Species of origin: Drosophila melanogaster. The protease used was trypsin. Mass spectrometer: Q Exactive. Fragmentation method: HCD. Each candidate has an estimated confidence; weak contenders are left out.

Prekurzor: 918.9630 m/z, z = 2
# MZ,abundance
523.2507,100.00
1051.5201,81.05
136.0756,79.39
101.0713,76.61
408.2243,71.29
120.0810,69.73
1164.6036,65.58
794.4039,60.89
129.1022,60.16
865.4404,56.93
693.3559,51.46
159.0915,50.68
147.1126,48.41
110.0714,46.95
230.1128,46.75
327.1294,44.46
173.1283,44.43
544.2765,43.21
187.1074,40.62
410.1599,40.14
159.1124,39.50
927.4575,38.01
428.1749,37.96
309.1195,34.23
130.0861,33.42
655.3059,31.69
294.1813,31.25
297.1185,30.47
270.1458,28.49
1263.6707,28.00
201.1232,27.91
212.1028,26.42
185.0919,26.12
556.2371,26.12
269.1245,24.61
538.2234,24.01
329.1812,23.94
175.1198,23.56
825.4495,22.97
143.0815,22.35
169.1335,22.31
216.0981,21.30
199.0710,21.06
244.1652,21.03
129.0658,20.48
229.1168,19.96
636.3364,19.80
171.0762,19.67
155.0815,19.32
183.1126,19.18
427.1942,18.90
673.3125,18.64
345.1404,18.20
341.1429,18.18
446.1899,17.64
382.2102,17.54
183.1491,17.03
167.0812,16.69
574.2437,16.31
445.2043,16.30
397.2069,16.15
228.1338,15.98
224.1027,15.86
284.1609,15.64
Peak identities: 523.2507: y4, 1051.5201: y9, 101.0713: immonium Q, 408.2243: y3, 120.0810: immonium F, 1164.6036: y10, 794.4039: y7, 129.1022: y1-H2O, 865.4404: y8, 693.3559: y6, 159.0915: immonium W, 147.1126: y1, 230.1128: int QT, 327.1294: b3-H2O, 428.1749: b4-H2O, 130.0861: y1-NH3, 655.3059: b6-H2O, 294.1813: y2, 1263.6707: y11, 201.1232: int LN(deam)-CO, 212.1028: int QT-H2O, 556.2371: b5-H2O, 329.1812: int TQV, 216.0981: int SQ, 199.0710: b2-H2O, 229.1168: int LN(deam), 636.3364: y5, 673.3125: b6, 345.1404: b3, 446.1899: b4, 574.2437: b5, 445.2043: int SQTQ, 228.1338: int QV
Best candidate: ESQTQVIWATGLN(deam)NFK, probability 95%
Formula: C82H125N21O27 | Precursor error: +3.3 ppm | Backbone bonds with an ion: 13 of 15 | Organism: Drosophila melanogaster | Measured neutral mass: 1835.911 Da | Residues the ladder does not order: E1-Q3